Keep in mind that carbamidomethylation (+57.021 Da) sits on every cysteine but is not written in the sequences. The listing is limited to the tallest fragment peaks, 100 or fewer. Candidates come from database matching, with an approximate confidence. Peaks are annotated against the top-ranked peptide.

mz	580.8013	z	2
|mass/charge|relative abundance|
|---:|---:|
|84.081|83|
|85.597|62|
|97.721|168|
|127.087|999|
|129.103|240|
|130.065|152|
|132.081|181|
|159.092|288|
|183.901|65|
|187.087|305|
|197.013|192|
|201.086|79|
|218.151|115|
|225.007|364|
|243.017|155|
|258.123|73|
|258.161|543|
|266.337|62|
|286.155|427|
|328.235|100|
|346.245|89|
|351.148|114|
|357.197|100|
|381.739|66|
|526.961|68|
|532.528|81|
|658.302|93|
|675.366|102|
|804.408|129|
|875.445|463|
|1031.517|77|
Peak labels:
258.16 → a2
875.45 → y8
286.16 → b2
159.09 → imm W
129.10 → y1-H2O
804.41 → y7
218.15 → y2
675.37 → y6
328.24 → y3-H2O
346.25 → y3
84.08 → imm K-NH3
Candidate peptides:
* VWAEDDVKAK (99%)
Chemical formula: C52H81N13O17
Monoisotopic mass: 1159.5873 Da
Precursor mass error: +0.6 ppm
Share of listed intensity explained: 43%
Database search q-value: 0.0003
Stretches of unproven order: V1-W2, D5-V7, A9-K10

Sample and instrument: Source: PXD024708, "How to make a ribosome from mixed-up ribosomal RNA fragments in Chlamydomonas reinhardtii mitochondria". Sampled organism(s): Chlamydomonas reinhardtii. Proteins were subjected to digestion with trypsin. Spectra were acquired on Q Exactive.